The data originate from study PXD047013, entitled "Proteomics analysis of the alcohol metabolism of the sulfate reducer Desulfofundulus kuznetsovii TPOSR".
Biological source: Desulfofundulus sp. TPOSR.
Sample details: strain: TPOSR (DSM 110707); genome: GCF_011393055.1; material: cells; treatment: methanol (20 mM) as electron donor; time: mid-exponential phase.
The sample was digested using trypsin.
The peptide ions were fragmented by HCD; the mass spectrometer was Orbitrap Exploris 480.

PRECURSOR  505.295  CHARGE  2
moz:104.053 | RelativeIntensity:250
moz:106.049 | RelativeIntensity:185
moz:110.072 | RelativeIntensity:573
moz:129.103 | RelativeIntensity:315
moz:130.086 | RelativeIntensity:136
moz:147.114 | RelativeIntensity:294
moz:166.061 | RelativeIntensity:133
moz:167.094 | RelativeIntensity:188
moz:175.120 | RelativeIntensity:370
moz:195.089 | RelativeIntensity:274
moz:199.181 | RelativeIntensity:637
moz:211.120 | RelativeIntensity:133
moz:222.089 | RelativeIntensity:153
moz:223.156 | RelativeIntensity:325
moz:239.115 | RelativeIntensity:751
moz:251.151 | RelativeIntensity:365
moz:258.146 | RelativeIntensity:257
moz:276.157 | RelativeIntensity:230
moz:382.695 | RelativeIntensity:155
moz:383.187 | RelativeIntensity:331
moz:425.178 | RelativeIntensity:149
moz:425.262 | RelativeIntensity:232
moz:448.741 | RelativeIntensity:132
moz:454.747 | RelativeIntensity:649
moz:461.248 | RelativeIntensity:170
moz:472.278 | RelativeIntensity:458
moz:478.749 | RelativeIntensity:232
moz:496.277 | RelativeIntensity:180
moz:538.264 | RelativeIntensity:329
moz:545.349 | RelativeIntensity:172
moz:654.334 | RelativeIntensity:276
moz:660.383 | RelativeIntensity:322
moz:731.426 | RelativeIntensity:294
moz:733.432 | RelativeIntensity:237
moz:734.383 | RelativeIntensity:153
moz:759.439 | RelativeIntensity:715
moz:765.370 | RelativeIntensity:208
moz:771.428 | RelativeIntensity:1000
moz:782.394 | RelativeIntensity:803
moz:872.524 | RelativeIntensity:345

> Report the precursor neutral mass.
1008.575 Da = 2 × (m/z − 1.00728).

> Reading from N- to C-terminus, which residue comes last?
R, arginine.

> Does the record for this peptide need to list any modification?
No modifications to list.

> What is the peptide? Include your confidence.
1) HLVDEKLR (high, 98%)

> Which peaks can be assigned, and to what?
  110.07 H immonium
  175.12 y1+
  223.16 a2+
  251.15 b2+
  545.35 y4+
  759.44 y6+
  872.52 y7+

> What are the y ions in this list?
y1, y4, y6 and y7.

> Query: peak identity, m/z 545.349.
The ion at m/z 545.349 is y4+, corresponding to the last 4 residues (EKLR), charge 1+.

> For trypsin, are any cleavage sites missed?
Missed after K6; count 1.